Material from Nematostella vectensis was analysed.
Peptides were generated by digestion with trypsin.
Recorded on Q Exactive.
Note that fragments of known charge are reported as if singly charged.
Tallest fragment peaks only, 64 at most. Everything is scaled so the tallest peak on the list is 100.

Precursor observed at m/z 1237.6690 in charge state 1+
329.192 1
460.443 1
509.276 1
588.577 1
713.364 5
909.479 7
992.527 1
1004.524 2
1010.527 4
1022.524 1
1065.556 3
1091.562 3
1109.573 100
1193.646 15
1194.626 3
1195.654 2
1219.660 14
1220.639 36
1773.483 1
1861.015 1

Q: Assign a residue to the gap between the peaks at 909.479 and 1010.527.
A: Subtraction gives 101.048, which matches the residue mass of threonine (T) (101.048).

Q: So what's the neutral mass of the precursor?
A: Applying (m/z − 1.00728) × 1 yields 1236.662 Da.

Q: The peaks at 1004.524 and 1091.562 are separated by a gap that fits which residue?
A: The gap is 87.038, which matches serine (S), residue mass 87.032.

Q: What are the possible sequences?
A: ARTPVGFFQSK
ID confidence: 0.99

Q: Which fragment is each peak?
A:
  1220.639 p-NH3
  1219.660 p-H2O
  909.479 y8
  713.364 y6
  1010.527 y9
  1091.562 b10
  1004.524 b9
  992.527 y9-H2O
  329.192 b3
  509.276 y4